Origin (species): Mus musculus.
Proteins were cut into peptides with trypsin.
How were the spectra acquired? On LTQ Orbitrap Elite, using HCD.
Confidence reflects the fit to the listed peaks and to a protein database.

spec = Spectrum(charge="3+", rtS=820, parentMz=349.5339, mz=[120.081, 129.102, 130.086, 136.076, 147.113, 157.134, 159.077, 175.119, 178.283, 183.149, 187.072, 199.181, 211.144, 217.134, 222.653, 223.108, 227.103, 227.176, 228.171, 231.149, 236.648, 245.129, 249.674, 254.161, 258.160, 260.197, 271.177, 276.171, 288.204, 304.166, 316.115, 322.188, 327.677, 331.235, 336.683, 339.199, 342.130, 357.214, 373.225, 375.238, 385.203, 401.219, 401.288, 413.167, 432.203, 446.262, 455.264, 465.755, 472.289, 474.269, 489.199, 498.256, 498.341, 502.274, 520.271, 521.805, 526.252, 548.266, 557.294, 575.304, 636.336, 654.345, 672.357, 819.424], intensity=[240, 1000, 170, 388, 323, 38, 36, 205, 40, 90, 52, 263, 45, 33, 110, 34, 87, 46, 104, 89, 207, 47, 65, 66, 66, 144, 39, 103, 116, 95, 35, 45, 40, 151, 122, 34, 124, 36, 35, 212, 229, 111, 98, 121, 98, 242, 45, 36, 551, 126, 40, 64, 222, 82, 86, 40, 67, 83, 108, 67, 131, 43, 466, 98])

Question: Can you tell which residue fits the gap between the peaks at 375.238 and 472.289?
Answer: A residue mass of 97.053, that of proline (P), matches the observed gap of 97.051.

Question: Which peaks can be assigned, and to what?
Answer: 120.081 imm. F, 129.102 y1-H2O, 130.086 y1-NH3, 147.113 y1, 159.077 internal DA-CO, 187.072 internal DA, 211.144 b2-NH3, 217.134 internal FP-CO, 227.103 internal PE, 228.171 b2, 236.648 b4++, 245.129 internal FP, 260.197 y2, 276.171 internal KF, 316.115 internal EDA, 327.677 y6-H2O++, 331.235 y3, 336.683 y6++, 342.130 internal PED, 373.225 internal KFP, 375.238 b3, 413.167 internal PEDA, 446.262 y4, 455.264 b4-NH3, 465.755 y8-NH3++, 472.289 b4, 474.269 y8++, 489.199 internal FPED, 526.252 internal PEDAL, 557.294 y5-H2O, 575.304 y5, 654.345 y6-H2O, 672.357 y6, 819.424 y7

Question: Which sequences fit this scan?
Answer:
  VKFPEDALK	0.99
Probable co-eluting peptide: RPMYPILR, charge 3, m/z 349.20; its peaks: 175.119 y1, 254.161 b2, 288.204 y2, 385.203 b3, 401.288 y3, 498.341 y4, 548.266 b4